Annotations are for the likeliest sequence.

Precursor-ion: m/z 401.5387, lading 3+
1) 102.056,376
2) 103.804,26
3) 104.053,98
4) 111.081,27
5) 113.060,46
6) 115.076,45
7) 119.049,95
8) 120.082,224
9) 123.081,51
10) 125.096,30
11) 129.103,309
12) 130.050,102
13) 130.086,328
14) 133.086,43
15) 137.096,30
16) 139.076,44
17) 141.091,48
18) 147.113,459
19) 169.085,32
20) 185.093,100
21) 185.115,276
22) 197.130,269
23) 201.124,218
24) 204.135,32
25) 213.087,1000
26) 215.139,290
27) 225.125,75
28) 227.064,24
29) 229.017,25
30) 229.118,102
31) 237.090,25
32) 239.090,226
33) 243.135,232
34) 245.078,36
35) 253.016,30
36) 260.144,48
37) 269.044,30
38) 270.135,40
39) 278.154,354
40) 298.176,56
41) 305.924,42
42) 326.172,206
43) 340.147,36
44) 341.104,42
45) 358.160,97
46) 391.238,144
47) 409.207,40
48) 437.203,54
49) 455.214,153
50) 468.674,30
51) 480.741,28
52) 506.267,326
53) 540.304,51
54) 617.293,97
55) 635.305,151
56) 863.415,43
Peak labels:
y(1)+ +K: 147.113
y(2)+ +M: 278.154
y(3)+ +L: 391.238
y(4)+ +D: 506.267
y(5)+ +E: 635.305
y(7)+ +DL: 863.415
y(8)++ +P: 480.741
b(2)+ +EL: 243.135
b(4)+ +PD: 455.214
y(1)-H2O+: 129.103
y(1)-NH3+: 130.086
y(2)-H2O+: 260.144
y(5)-H2O+: 617.293
b(2)-H2O+: 225.125
b(4)-H2O+: 437.203
a(1)+: 102.056
a(2)+: 215.139
internal PD-CO: 185.093
internal DL-CO: 201.124
internal PD: 213.087
internal DL: 229.118
internal ED: 245.078
internal LPD: 326.172
internal DLE: 358.160
immonium M: 104.053
Ranked matches:
#1 ELPDLEDLMK (very high)
PTMs: none
Theoretical neutral mass: 1201.5900 Da
Precursor error: +3.5 ppm
Explained intensity: 72%
Bonds covered: 8 of 9
Measured neutral mass: 1201.594 Da

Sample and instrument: In terms of species, the sample is from Homo sapiens. Experimental condition: material: colorectal tissue, microdissected cells (FFPE); clinical group: adenoma. Proteolysis: trypsin. The spectra were recorded with HCD fragmentation.